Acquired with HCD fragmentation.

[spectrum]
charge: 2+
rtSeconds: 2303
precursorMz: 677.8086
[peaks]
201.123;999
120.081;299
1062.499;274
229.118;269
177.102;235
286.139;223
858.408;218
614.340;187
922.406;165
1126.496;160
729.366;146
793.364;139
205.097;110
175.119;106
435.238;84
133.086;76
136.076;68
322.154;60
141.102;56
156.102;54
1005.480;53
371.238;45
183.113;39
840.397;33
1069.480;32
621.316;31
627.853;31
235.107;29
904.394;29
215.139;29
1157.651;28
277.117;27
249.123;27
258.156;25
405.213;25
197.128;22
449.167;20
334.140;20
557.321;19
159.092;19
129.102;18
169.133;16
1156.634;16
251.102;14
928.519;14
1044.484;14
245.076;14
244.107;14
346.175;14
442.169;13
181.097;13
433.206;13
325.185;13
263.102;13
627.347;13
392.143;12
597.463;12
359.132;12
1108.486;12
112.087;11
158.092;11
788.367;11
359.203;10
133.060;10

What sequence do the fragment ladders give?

Precursor m/z 677.8086 at 2+ works out to 1353.603 Da neutral mass.

y ladder from the C-terminus, baseline water + proton = 19.018:
y1 175.119: +156.101 = R
y2 322.154: +147.035 = M(+15.99)
y3 435.238: +113.084 = L/I
y4 621.316: +186.078 = W
y6 793.364: +172.048 = a gap (could be D + G, in either order)
y7 922.406: +129.042 = E
y8 1069.480: +147.074 = F
y9 1126.496: +57.016 = G
Remainder from the last y ion to MH+: 228.11 = a gap (could be D + L/I, or E + V, in either order)

b series, reading in from the N-terminus, initial value a proton (1.007):
b2 229.118: +228.111 = a gap (could be D + L/I, or E + V, or M + P, in either order)
b3 286.139: +57.021 = G
b4 433.206: +147.067 = F

Result: <gap 228.111>GFE<gap 172.048>WLM[+15.9949]R, incomplete where a mass is shown. Any L could be I.

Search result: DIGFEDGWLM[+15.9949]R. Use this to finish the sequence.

228.111: DI, 228.111 by calculation
172.048: DG, 172.048 by calculation
Peptide mass: 1353.602 Da (calculated).

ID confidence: 0.99
Interpreted peaks:
a2	201.123
F immonium	120.081
y9-64	1062.499
b2	229.118
internal GF-28	177.102
b3	286.139
y7-64	858.408
y5-64	614.340
y7	922.406
y9	1126.496
y6-64	729.366
y6	793.364
internal GF	205.097
y1	175.119
y3	435.238
y2	322.154
y8-64	1005.480
y3-64	371.238
y8	1069.480
y4	621.316
y7-18	904.394
internal FE	277.117
internal FE-28	249.123
y2-64	258.156
a4	405.213
internal GFED	449.167
internal GFE	334.140
y4-64	557.321
W immonium	159.092
internal ED	245.076
internal GW	244.107
b4	433.206
internal FED	392.143
internal DGW	359.132
y9-18	1108.486
R-17 immonium	112.087
y1-17	158.092